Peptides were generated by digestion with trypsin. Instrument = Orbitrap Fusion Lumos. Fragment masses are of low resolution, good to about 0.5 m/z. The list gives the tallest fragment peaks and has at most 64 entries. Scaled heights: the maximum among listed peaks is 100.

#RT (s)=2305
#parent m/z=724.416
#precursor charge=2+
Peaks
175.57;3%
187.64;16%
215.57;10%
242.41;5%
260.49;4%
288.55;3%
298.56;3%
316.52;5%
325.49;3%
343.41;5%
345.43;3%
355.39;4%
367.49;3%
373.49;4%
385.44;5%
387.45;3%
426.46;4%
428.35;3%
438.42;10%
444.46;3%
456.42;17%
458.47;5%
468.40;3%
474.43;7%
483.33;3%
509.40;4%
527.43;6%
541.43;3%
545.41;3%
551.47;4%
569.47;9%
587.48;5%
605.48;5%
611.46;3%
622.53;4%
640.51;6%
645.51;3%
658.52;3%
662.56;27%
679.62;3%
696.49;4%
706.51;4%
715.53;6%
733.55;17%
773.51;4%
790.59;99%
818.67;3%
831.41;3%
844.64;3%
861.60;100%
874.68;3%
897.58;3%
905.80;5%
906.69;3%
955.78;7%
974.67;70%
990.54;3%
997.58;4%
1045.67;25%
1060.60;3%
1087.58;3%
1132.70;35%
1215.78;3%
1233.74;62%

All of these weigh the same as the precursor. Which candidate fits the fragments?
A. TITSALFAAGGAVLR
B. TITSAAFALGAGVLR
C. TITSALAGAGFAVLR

TITSALAGAGFAVLR, option C. Count of matched b and y ions: 14 for A, 13 for B and 21 for C.

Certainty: 0.99
Annotation:
| m/z | ion |
|---|---|
| 367.49 | y(7)++ |
| 385.44 | b(4)-H2O |
| 387.45 | y(3) |
| 456.42 | b(5)-H2O |
| 458.47 | y(4) |
| 474.43 | b(5) |
| 569.47 | b(6)-H2O |
| 605.48 | y(5) |
| 640.51 | b(7)-H2O |
| 645.51 | y(6)-NH3 |
| 658.52 | b(7) |
| 662.56 | y(6) |
| 733.55 | y(7) |
| 773.51 | y(8)-NH3 |
| 790.59 | y(8) |
| 844.64 | y(9)-NH3 |
| 861.60 | y(9) |
| 974.67 | y(10) |
| 990.54 | b(11) |
| 1045.67 | y(11) |
| 1132.70 | y(12) |
| 1215.78 | y(13)-H2O |
| 1233.74 | y(13) |